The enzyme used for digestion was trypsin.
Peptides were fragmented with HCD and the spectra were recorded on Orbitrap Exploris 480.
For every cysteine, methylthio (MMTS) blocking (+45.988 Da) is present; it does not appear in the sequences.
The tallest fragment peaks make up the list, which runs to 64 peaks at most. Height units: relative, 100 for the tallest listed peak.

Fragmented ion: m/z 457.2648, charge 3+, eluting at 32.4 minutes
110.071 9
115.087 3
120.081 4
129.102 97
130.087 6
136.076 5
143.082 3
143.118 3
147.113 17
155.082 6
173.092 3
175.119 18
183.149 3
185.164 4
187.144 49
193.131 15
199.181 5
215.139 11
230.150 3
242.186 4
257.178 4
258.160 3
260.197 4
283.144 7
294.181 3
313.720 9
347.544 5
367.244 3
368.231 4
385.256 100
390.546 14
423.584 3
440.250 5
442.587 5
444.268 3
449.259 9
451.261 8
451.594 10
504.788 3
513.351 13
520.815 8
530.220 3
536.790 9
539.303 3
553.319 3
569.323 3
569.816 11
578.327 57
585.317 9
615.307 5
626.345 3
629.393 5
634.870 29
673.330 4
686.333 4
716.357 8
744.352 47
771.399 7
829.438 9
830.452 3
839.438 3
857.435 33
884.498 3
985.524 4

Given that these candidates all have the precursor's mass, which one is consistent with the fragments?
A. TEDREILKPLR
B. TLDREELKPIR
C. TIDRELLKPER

Answer: B
The number of matched b and y ions is 10 for A, 14 for B and 6 for C.

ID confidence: very strong
Peak identities: 175.119 [y1]; 187.144 [a2]; 193.131 [y3²⁺]; 215.139 [b2]; 242.186 [int(LK)]; 257.178 [y4²⁺]; 313.720 [y5²⁺]; 347.544 [y8³⁺]; 367.244 [y3-H2O]; 368.231 [y3-NH3]; 385.256 [y3]; 423.584 [y10³⁺]; 451.261 [parent-H2O³⁺]; 451.594 [parent-NH3³⁺]; 513.351 [y4]; 520.815 [y8²⁺]; 530.220 [int(DREE)]; 569.323 [y9-H2O²⁺]; 569.816 [y9-NH3²⁺]; 578.327 [y9²⁺]; 615.307 [b5]; 634.870 [y10²⁺]; 716.357 [a6]; 744.352 [b6]; 829.438 [a7]; 857.435 [b7]; 985.524 [b8]